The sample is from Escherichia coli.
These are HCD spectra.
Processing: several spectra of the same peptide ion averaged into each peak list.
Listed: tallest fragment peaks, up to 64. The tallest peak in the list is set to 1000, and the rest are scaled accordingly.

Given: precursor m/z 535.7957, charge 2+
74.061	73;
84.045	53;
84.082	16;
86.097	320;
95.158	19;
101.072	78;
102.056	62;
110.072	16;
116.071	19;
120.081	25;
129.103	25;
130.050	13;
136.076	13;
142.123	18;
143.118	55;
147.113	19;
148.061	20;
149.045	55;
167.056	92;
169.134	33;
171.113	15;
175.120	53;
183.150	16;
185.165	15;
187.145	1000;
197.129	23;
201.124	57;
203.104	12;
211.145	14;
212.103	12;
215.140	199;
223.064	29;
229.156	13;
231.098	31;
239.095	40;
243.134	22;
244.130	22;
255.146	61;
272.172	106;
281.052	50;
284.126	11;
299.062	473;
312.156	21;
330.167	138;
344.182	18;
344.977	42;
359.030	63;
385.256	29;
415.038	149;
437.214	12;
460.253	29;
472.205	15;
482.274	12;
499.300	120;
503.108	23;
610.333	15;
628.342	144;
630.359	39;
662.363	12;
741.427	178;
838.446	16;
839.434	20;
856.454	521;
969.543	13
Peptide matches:
1. TLDLENLPR (prob. 0.99)
PTMs: none; Molecular formula: C46H79N13O16; Theoretical neutral mass: 1069.5768 Da; Cleavages seen: 8 of 8; Species: Escherichia coli; Stretches of unproven order: none
Peak annotations: [(74.061, "a1+"), (84.045, "E-H2O immonium"), (86.097, "L/I immonium"), (102.056, "E immonium"), (175.120, "y1+"), (183.150, "int(LP-CO)"), (187.145, "a2+"), (197.129, "b2-H2O+"), (211.145, "int(LP)"), (215.140, "b2+"), (243.134, "int(LE)"), (255.146, "y2-NH3+"), (272.172, "y2+"), (312.156, "b3-H2O+"), (330.167, "b3+"), (385.256, "y3+"), (472.205, "int(DLEN)"), (482.274, "y4-NH3+"), (499.300, "y4+"), (610.333, "y5-H2O+"), (628.342, "y5+"), (741.427, "y6+"), (838.446, "y7-H2O+"), (839.434, "y7-NH3+"), (856.454, "y7+"), (969.543, "y8+")]